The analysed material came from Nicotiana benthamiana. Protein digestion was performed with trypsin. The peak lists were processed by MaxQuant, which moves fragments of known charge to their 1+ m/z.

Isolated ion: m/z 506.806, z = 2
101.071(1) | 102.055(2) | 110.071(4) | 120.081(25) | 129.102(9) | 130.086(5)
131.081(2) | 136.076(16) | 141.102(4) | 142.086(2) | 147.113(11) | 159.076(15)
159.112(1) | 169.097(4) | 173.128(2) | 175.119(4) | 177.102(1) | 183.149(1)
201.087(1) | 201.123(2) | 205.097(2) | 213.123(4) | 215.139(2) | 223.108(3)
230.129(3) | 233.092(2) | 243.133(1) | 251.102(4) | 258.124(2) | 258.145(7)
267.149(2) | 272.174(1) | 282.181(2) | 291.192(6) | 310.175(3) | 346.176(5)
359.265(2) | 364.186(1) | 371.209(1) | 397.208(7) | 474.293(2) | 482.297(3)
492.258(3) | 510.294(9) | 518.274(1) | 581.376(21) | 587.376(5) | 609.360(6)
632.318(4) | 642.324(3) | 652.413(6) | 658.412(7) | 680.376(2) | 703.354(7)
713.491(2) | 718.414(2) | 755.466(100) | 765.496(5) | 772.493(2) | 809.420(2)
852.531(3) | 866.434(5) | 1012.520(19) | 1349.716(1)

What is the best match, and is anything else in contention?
{"TGVPALDLVK": "firm"}

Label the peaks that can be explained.
755.47 is y7, 159.08 is b2, 147.11 is y1, 510.29 is internal-PALDL, 129.10 is y1-H2O, 258.15 is b3, 397.21 is internal-PALD, 658.41 is y6, 609.36 is internal-PALDLV, 130.09 is y1-NH3, 587.38 is y5, 359.27 is y3, 282.18 is internal-PAL, 131.08 is a2, 474.29 is y4

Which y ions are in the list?
y1, y3, y4, y5, y6 and y7.